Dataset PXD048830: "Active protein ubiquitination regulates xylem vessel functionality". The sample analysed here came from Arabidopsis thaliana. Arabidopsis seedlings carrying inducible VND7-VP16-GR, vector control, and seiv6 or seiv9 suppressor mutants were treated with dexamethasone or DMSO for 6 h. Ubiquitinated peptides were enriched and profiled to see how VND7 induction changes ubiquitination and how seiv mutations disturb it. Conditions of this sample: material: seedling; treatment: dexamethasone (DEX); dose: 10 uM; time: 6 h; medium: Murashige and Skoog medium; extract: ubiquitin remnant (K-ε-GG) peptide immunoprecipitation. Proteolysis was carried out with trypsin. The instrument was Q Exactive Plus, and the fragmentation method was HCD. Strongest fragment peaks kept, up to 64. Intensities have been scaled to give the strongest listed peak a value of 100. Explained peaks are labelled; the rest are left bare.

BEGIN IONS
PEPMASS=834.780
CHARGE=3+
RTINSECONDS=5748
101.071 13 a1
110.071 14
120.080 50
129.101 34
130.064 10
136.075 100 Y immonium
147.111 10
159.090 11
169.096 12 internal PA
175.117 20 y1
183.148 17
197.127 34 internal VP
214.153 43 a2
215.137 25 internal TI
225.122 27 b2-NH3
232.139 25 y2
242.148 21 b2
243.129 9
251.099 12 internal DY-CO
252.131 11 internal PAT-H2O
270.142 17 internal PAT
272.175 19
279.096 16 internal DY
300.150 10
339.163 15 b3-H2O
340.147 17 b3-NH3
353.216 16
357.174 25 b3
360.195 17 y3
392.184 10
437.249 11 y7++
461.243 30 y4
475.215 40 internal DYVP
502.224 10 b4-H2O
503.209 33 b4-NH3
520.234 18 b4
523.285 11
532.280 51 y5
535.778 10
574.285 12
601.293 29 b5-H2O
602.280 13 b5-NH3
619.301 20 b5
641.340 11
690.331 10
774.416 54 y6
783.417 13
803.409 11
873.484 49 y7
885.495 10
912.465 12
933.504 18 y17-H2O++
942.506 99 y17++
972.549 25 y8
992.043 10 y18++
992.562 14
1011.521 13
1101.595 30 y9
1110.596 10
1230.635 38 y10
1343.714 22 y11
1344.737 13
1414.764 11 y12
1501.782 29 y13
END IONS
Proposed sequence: QLDYVPATISALEEVVK[+114.0429]ATQGR
Posterior probability: 99%
Modifications: a diglycine remnant of ubiquitin on K17 | Monoisotopic mass: 2501.3126 Da | Bond coverage: 17 of 21 | Residues the ladder does not order: Q1-L2, P6-I9